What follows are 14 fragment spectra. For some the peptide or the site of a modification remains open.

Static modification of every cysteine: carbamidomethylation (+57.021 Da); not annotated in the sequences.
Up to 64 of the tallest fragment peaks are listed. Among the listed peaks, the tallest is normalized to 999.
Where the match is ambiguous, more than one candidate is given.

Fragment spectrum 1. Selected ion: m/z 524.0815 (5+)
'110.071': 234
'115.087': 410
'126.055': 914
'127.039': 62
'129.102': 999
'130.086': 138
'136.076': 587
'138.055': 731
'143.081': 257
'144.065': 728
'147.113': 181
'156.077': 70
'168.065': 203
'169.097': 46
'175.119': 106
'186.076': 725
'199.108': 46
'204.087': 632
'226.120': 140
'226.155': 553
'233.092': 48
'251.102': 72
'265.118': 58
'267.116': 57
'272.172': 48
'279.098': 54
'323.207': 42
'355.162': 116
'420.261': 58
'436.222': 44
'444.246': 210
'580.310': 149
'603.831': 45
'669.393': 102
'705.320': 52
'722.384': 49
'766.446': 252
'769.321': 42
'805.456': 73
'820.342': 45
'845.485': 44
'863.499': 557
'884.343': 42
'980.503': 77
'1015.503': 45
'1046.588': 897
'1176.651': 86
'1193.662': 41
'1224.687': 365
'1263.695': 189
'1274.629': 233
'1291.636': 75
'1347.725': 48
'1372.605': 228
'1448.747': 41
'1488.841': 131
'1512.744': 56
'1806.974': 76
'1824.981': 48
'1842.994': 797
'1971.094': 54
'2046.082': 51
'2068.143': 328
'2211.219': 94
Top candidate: none found

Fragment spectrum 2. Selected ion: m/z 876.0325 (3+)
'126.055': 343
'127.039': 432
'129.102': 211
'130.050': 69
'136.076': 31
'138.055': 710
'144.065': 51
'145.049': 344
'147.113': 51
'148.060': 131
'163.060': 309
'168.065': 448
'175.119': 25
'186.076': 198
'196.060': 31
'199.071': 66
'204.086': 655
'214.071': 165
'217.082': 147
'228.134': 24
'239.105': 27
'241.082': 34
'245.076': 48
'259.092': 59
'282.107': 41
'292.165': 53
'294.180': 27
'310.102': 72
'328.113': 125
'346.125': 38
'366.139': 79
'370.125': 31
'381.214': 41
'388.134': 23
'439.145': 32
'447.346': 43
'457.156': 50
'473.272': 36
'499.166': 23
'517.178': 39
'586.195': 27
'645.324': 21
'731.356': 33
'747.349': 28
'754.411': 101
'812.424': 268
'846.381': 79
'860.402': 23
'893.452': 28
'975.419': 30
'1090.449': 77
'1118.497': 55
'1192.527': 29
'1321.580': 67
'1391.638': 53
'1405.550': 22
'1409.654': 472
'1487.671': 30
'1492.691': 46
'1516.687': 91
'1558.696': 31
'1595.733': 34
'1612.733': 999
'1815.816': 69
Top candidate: YKEEN[+1216.4229]TTYSFK (0.90)
Assignments:
- y1-H2O+, 129.10
- immonium Y, 136.08
- ox HexNAc fragment, 138.06
- ox HexNAc fragment, 144.07
- y1+, 147.11
- ox HexNAc-2H2O, 168.07
- ox HexNAc-H2O, 186.08
- ox HexNAc, 204.09
- internal-EE-H2O, 241.08
- internal-EE, 259.09
- b2+, 292.17
- y2+, 294.18
- ox HexHexNAc, 366.14
- y3+, 381.21
- y5+, 645.32
- y9+, 1118.50
- Y0+, 1409.65
- Y1+, 1612.73
- Y2+, 1815.82

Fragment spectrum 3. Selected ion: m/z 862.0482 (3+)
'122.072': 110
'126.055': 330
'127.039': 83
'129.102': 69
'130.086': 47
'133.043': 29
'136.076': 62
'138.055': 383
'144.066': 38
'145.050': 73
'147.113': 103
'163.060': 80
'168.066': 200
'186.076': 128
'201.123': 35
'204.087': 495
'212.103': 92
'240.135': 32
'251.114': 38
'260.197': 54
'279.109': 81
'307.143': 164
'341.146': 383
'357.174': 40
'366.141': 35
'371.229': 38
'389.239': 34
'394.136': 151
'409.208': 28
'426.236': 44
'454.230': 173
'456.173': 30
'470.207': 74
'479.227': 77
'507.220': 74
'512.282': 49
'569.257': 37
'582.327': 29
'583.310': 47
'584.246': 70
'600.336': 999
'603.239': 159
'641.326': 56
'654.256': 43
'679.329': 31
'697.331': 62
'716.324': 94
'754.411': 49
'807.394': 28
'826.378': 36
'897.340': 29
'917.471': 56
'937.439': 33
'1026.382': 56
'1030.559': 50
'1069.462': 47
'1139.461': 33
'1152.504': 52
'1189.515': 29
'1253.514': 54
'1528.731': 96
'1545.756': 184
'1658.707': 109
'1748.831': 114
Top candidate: ANNTDLYIEHVEK carrying about 1038 Da of N-glycan of unsettled composition (0.90)
Assignments:
- y1-H2O+, 129.10
- y1-NH3+, 130.09
- immonium Y, 136.08
- ox HexNAc fragment, 138.06
- ox HexNAc fragment, 144.07
- y1+, 147.11
- ox HexNAc-2H2O, 168.07
- ox HexNAc-H2O, 186.08
- ox HexNAc, 204.09
- ox HexHexNAc, 366.14
- y11+++, 454.23
- y4+, 512.28
- y5+, 641.33
- y6+, 754.41
- y7+, 917.47
- y8+, 1030.56
- Y0+, 1545.76
- Y1+, 1748.83

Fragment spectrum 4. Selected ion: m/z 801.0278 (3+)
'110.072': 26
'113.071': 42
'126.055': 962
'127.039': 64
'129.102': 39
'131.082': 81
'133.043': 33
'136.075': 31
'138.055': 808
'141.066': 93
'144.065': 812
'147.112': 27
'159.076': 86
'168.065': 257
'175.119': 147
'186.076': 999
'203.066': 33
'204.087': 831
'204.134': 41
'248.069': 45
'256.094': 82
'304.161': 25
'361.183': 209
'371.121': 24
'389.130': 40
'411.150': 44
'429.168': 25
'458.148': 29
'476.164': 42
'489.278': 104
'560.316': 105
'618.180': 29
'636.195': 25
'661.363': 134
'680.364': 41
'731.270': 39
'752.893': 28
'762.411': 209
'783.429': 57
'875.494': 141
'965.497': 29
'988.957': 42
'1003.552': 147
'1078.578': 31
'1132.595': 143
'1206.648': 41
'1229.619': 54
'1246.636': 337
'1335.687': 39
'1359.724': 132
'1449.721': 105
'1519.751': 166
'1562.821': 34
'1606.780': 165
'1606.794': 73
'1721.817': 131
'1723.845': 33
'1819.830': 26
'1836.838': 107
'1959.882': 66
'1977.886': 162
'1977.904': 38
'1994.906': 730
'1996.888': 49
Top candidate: GTDDSCLNEQLTTAKGER plus O-linked sugar of composition HexNAc2 (+406.159 Da), site not determined (0.90)
Assignments:
- a2+, 131.08
- immonium C(cam), 133.04
- ox HexNAc fragment, 138.06
- b2-H2O+, 141.07
- ox HexNAc fragment, 144.07
- b2+, 159.08
- ox HexNAc-2H2O, 168.07
- y1+, 175.12
- ox HexNAc-H2O, 186.08
- internal-DS, 203.07
- ox HexNAc, 204.09
- internal-SC, 248.07
- b3-H2O+, 256.09
- y2+, 304.16
- y3+, 361.18
- b4-H2O+, 371.12
- b4+, 389.13
- b5-H2O+, 458.15
- b5+, 476.16
- y4+, 489.28
- y5+, 560.32
- b6-H2O+, 618.18
- b6+, 636.20
- y6+, 661.36
- y12++, 680.36
- b7-H2O+, 731.27
- y7+, 762.41
- y8+, 875.49
- y9+, 1003.55
- y10+, 1132.60
- y11-NH3+, 1229.62
- y11+, 1246.64
- y12+, 1359.72
- y13+, 1519.75
- y14+, 1606.78
- y15+, 1721.82
- y16+, 1836.84
- Y0+, 1994.91

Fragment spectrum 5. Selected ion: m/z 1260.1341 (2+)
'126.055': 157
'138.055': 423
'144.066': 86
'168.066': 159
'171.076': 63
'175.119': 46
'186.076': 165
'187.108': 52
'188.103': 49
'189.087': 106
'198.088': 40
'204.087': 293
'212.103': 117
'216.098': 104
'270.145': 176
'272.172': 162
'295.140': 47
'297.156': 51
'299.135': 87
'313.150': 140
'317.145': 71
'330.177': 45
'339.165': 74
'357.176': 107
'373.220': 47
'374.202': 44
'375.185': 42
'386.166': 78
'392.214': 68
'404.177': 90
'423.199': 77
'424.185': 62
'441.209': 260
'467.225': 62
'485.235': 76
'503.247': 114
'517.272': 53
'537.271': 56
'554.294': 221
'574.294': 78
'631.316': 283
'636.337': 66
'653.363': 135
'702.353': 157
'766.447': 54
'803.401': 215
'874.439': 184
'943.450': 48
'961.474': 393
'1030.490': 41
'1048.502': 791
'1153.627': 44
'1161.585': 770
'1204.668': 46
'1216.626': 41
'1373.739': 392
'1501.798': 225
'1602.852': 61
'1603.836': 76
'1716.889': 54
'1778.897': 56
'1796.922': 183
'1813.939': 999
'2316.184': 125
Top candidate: VSTSQPNTQIVLSSATAGGGSTPR with O-linked sugar of composition HexNAc1 (+203.079 Da) (unlocalised) (0.90)
Assignments:
- ox HexNAc fragment, 138.06
- ox HexNAc fragment, 144.07
- ox HexNAc-2H2O, 168.07
- internal-ST-H2O, 171.08
- y1+, 175.12
- ox HexNAc-H2O, 186.08
- b2+, 187.11
- internal-SQ-CO, 188.10
- internal-ST, 189.09
- internal-SQ-H2O, 198.09
- ox HexNAc, 204.09
- internal-PN, 212.10
- internal-SQ, 216.10
- b3-H2O+, 270.15
- y2+, 272.17
- internal-SQP-H2O, 295.14
- internal-TSQ-H2O, 299.14
- internal-SQP, 313.15
- internal-TSQ, 317.15
- b4-H2O+, 357.18
- y3+, 373.22
- b4+, 375.19
- internal-STSQ, 404.18
- internal-QPNT, 441.21
- b5-H2O+, 485.24
- b5+, 503.25
- y5+, 517.27
- internal-PNTQI, 554.29
- y6+, 574.29
- y7+, 631.32
- internal-PNTQIV, 653.36
- y8+, 702.35
- y9+, 803.40
- y10+, 874.44
- b9+, 943.45
- y11+, 961.47
- y12-H2O+, 1030.49
- y12+, 1048.50
- y13+, 1161.59
- y15+, 1373.74
- y16+, 1501.80
- y17+, 1602.85
- y18+, 1716.89
- y19-NH3+, 1796.92
- y19+, 1813.94
- Y0+, 2316.18

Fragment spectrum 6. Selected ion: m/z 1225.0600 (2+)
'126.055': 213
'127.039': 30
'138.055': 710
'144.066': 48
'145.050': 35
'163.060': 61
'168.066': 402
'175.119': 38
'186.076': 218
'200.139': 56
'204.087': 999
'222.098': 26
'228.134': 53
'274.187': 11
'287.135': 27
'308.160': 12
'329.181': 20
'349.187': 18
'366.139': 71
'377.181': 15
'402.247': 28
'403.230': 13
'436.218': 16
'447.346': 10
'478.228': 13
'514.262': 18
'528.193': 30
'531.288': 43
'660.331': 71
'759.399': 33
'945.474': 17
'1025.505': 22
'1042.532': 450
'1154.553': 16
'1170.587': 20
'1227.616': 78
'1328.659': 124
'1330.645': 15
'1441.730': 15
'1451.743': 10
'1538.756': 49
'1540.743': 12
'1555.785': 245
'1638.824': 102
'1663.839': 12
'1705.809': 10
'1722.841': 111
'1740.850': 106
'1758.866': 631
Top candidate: N[+892.3172]ITGQPWVEEQVR via the M+1 peak (0.90)
Assignments:
- ox HexNAc fragment, 138.06
- ox HexNAc fragment, 144.07
- ox HexNAc-2H2O, 168.07
- y1+, 175.12
- ox HexNAc-H2O, 186.08
- a2+, 200.14
- ox HexNAc, 204.09
- b2+, 228.13
- y2+, 274.19
- internal-TGQ, 287.14
- b3+, 329.18
- ox HexHexNAc, 366.14
- y3+, 402.25
- b5+, 514.26
- ox Hex2HexNAc, 528.19
- y4+, 531.29
- y5+, 660.33
- y6+, 759.40
- y7+, 945.47
- b9+, 1025.51
- y8+, 1042.53
- b10+, 1154.55
- y9+, 1170.59
- y10+, 1227.62
- y11+, 1328.66
- y12+, 1441.73
- Y0+, 1555.79
- Y1+, 1758.87

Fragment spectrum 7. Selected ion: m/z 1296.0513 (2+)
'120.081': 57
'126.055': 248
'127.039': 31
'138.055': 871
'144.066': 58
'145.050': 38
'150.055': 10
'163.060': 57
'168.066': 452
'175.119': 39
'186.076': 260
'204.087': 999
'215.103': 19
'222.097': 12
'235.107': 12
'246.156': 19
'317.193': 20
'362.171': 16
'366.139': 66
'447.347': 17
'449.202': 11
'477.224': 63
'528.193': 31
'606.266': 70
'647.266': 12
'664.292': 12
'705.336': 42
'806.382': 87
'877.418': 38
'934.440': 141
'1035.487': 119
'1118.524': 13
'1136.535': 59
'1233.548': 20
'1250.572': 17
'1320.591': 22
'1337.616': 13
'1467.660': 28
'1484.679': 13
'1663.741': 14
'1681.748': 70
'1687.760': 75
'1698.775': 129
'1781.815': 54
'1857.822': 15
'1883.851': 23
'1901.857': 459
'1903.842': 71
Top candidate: VDFSN[+892.3172]TTGATVECAAR (0.90)
Assignments:
- immonium F, 120.08
- ox HexNAc fragment, 138.06
- ox HexNAc fragment, 144.07
- ox HexNAc-2H2O, 168.07
- y1+, 175.12
- ox HexNAc-H2O, 186.08
- ox HexNAc, 204.09
- b2+, 215.10
- internal-FS, 235.11
- y2+, 246.16
- y3+, 317.19
- b3+, 362.17
- ox HexHexNAc, 366.14
- b4+, 449.20
- y4+, 477.22
- ox Hex2HexNAc, 528.19
- y5+, 606.27
- b6-NH3+, 647.27
- b6+, 664.29
- y6+, 705.34
- y7+, 806.38
- y8+, 877.42
- y9+, 934.44
- y10+, 1035.49
- y11-H2O+, 1118.52
- y11+, 1136.54
- y12-NH3+, 1233.55
- y12+, 1250.57
- y13-NH3+, 1320.59
- y13+, 1337.62
- y14-NH3+, 1467.66
- y14+, 1484.68
- Y0+, 1698.78
- Y1+, 1901.86

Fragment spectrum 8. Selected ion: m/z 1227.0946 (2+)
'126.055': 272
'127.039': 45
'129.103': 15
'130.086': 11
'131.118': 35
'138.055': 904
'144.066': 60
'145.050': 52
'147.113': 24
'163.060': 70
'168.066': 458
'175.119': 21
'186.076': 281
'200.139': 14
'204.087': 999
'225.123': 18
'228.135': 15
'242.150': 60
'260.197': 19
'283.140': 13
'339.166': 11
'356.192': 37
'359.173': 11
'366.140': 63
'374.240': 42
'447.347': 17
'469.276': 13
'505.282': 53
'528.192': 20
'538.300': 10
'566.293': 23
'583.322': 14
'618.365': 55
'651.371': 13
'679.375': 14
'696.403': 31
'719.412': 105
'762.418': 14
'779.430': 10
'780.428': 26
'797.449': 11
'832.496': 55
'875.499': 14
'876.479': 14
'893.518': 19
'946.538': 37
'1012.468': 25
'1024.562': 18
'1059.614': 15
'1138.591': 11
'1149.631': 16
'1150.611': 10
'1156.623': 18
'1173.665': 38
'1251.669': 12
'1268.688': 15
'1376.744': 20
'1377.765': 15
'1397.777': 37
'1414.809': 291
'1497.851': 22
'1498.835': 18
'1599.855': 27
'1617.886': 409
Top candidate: LQNLNLTLMNLK carrying about 1038 Da of N-glycan of unsettled composition (0.90)
Assignments:
- y1-H2O+, 129.10
- y1-NH3+, 130.09
- ox HexNAc fragment, 138.06
- ox HexNAc fragment, 144.07
- y1+, 147.11
- ox HexNAc-2H2O, 168.07
- ox HexNAc-H2O, 186.08
- internal-NL-CO, 200.14
- ox HexNAc, 204.09
- b2-NH3+, 225.12
- internal-NL, 228.14
- b2+, 242.15
- y2+, 260.20
- b3-NH3+, 339.17
- b3+, 356.19
- internal-LMN, 359.17
- ox HexHexNAc, 366.14
- y3+, 374.24
- b4+, 469.28
- y4+, 505.28
- ox Hex2HexNAc, 528.19
- b5-NH3+, 566.29
- b5+, 583.32
- y5+, 618.37
- y11++, 651.37
- b6-NH3+, 679.38
- b6+, 696.40
- y6+, 719.41
- b7-NH3+, 780.43
- b7+, 797.45
- y7+, 832.50
- y8+, 946.54
- y9+, 1059.61
- b10-NH3+, 1138.59
- y10+, 1173.67
- b11-NH3+, 1251.67
- Y0+, 1414.81
- Y1+, 1617.89

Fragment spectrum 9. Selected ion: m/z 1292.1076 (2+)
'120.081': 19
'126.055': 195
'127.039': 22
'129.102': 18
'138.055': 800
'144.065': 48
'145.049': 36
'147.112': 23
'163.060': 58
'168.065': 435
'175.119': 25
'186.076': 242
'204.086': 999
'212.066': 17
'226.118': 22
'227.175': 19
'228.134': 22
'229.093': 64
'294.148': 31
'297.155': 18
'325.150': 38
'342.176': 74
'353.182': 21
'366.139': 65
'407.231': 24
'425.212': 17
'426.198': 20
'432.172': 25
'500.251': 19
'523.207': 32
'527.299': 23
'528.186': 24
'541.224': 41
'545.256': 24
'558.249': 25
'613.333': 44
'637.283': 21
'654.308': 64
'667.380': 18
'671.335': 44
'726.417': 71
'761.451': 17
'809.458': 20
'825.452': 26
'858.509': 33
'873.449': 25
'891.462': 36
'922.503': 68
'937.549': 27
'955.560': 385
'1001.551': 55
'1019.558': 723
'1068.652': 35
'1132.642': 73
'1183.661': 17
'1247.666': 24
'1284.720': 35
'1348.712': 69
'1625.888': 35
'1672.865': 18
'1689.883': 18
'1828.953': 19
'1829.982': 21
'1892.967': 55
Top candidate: NN[+892.3172]ITDLPPGTFLLM[+15.9949]K via the M+1 peak (0.90)
Assignments:
- immonium F, 120.08
- y1-H2O+, 129.10
- ox HexNAc fragment, 138.06
- ox HexNAc fragment, 144.07
- y1+, 147.11
- ox HexNAc-2H2O, 168.07
- ox HexNAc-H2O, 186.08
- ox HexNAc, 204.09
- b2-NH3+, 212.07
- internal-LL, 227.18
- internal-NI, 228.13
- b2+, 229.09
- y2+, 294.15
- b3-NH3+, 325.15
- b3+, 342.18
- internal-PPGT, 353.18
- ox HexHexNAc, 366.14
- y3+, 407.23
- b4-H2O+, 425.21
- b4-NH3+, 426.20
- internal-PPGTF, 500.25
- ox Hex2HexNAc, 528.19
- b5-NH3+, 541.22
- b5+, 558.25
- internal-PPGTFL, 613.33
- b6-NH3+, 654.31
- y5+, 667.38
- b6+, 671.34
- y7-CH4SO+, 761.45
- y7+, 825.45
- y8-CH4SO+, 858.51
- y8+, 922.50
- y9-CH4SO+, 955.56
- y9-H2O+, 1001.55
- y9+, 1019.56
- y10+, 1132.64
- y11+, 1247.67
- y12-CH4SO+, 1284.72
- y12+, 1348.71
- Y0+, 1689.88
- Y1+, 1892.97

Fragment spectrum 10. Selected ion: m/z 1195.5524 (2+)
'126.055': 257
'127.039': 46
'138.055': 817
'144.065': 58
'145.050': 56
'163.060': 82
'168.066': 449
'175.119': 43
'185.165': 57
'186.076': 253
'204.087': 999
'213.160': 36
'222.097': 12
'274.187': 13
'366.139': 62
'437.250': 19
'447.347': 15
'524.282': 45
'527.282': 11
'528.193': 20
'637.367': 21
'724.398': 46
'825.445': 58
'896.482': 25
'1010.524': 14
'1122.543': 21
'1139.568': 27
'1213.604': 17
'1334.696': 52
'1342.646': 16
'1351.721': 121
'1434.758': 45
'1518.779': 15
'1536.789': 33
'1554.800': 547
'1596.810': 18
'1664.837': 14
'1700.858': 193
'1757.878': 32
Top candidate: LVEN[+1038.3751]ATSLSYVR (0.90)
Assignments:
- ox HexNAc fragment, 138.06
- ox HexNAc fragment, 144.07
- ox HexNAc-2H2O, 168.07
- y1+, 175.12
- a2+, 185.17
- ox HexNAc-H2O, 186.08
- ox HexNAc, 204.09
- b2+, 213.16
- y2+, 274.19
- ox HexHexNAc, 366.14
- y3+, 437.25
- y4+, 524.28
- b5+, 527.28
- ox Hex2HexNAc, 528.19
- y5+, 637.37
- y6+, 724.40
- y7+, 825.45
- y8+, 896.48
- y9+, 1010.52
- y10-NH3+, 1122.54
- y10+, 1139.57
- Y0+, 1351.72
- Y1+, 1554.80
- Y1+Fuc+, 1700.86
- Y2+, 1757.88

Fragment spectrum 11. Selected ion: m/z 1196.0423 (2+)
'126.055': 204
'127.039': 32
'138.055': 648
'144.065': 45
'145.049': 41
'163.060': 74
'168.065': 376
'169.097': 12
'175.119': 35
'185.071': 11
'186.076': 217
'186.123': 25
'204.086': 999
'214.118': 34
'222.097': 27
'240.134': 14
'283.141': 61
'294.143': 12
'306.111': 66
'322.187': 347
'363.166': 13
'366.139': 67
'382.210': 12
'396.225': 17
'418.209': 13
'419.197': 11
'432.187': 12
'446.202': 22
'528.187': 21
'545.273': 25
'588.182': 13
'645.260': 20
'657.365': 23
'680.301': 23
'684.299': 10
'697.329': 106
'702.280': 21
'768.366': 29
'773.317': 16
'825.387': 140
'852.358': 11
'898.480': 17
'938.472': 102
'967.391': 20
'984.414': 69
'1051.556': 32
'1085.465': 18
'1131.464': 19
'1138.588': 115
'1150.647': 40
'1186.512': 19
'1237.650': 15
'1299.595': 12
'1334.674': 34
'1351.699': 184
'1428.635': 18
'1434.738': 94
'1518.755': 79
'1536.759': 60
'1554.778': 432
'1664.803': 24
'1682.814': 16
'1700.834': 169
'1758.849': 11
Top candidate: N[+1038.3751]VSILGAPYDFR via the M+1 peak (0.90)
Assignments:
- ox HexNAc fragment, 138.06
- ox HexNAc fragment, 144.07
- ox HexNAc-2H2O, 168.07
- internal-AP, 169.10
- y1+, 175.12
- ox HexNAc-H2O, 186.08
- a2+, 186.12
- ox HexNAc, 204.09
- b2+, 214.12
- b3-H2O+, 283.14
- y2+, 322.19
- ox HexHexNAc, 366.14
- b4-H2O+, 396.23
- ox Hex2HexNAc, 528.19
- y5-NH3+, 680.30
- y5+, 697.33
- y6+, 768.37
- y7+, 825.39
- y8+, 938.47
- y9+, 1051.56
- y10+, 1138.59
- y11+, 1237.65
- Y0+, 1351.70
- Y1+, 1554.78
- Y1+Fuc+, 1700.83

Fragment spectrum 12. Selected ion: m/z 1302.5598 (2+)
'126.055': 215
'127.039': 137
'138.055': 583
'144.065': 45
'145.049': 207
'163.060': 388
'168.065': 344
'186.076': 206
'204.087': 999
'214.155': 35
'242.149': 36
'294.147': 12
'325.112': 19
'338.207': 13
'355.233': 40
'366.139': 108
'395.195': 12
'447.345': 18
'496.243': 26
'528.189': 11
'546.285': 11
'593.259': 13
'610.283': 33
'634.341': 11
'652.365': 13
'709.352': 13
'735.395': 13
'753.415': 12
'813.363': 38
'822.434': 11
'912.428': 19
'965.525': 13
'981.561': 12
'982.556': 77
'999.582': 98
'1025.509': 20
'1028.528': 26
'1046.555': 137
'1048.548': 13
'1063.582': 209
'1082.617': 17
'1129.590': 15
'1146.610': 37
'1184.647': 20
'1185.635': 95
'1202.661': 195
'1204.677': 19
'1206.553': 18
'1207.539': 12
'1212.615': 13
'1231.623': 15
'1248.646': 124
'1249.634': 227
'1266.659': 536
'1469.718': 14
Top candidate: QLLVN[+1540.5285]TTM[+15.9949]K (0.90)
Assignments:
- ox HexNAc fragment, 138.06
- ox HexNAc fragment, 144.07
- ox HexNAc-2H2O, 168.07
- ox HexNAc-H2O, 186.08
- ox HexNAc, 204.09
- a2+, 214.16
- b2+, 242.15
- y2+, 294.15
- b3-NH3+, 338.21
- b3+, 355.23
- ox HexHexNAc, 366.14
- y3+, 395.20
- y4+, 496.24
- ox Hex2HexNAc, 528.19
- y5-CH4SO+, 546.29
- y5-NH3+, 593.26
- y5+, 610.28
- b6-NH3+, 652.37
- y6+, 709.35
- b7-NH3+, 753.42
- y7+, 822.43
- Y0+, 1063.58
- Y1+, 1266.66

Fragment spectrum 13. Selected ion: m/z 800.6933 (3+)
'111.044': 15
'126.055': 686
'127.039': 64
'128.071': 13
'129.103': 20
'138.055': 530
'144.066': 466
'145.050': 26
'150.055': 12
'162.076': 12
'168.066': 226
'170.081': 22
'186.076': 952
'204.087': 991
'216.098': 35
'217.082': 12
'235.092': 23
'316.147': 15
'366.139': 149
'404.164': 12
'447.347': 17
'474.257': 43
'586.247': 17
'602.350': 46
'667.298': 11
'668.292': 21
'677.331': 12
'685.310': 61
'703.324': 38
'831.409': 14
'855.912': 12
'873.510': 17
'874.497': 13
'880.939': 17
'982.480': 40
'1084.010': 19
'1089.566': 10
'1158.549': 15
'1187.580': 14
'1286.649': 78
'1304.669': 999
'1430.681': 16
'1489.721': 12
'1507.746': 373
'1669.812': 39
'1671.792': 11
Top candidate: TNTDATVKPTEK plus O-linked sugar of composition HexNAc3Hex3 (+1095.397 Da), site not determined (0.90)
Assignments:
- y1-H2O+, 129.10
- ox HexNAc fragment, 138.06
- ox HexNAc fragment, 144.07
- ox HexNAc-2H2O, 168.07
- ox HexNAc-H2O, 186.08
- ox HexNAc, 204.09
- b2+, 216.10
- internal-TD, 217.08
- ox HexHexNAc, 366.14
- y4+, 474.26
- b6-H2O+, 586.25
- y5+, 602.35
- b7-H2O+, 685.31
- b7+, 703.32
- b8+, 831.41
- y8+, 873.51
- y10+, 1089.57
- b11+, 1158.55
- Y0+, 1304.67
- Y1+, 1507.75

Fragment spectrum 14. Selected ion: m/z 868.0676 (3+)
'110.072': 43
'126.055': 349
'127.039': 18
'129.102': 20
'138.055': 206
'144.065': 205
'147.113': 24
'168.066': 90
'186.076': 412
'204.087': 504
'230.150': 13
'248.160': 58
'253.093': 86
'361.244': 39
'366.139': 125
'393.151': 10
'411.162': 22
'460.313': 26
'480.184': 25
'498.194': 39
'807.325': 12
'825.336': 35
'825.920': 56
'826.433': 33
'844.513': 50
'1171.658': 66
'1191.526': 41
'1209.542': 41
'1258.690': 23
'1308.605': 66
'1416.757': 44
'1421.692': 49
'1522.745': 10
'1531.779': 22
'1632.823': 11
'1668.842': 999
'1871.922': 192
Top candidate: HDGTSPTEPTSVVITK, carrying O-linked sugar of composition HexNAc3Hex2 (+933.344 Da) at an undetermined site (0.90)
Assignments:
- immonium H, 110.07
- y1-H2O+, 129.10
- ox HexNAc fragment, 138.06
- ox HexNAc fragment, 144.07
- y1+, 147.11
- ox HexNAc-2H2O, 168.07
- ox HexNAc-H2O, 186.08
- ox HexNAc, 204.09
- y2-H2O+, 230.15
- y2+, 248.16
- b2+, 253.09
- y3+, 361.24
- ox HexHexNAc, 366.14
- b4-H2O+, 393.15
- b4+, 411.16
- y4+, 460.31
- b5-H2O+, 480.18
- b5+, 498.19
- b8-H2O+, 807.33
- b8+, 825.34
- y8+, 844.51
- y11+, 1171.66
- b12-H2O+, 1191.53
- b12+, 1209.54
- y12+, 1258.69
- b13+, 1308.61
- y14+, 1416.76
- b14+, 1421.69
- b15+, 1522.75
- y15+, 1531.78
- Y0+, 1668.84
- Y1+, 1871.92

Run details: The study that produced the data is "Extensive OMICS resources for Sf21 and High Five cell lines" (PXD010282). The study's record names Spodoptera frugiperda and Trichoplusia ni. Proteolysis: trypsin. Charge deconvolution was applied to those fragments whose charge was readable.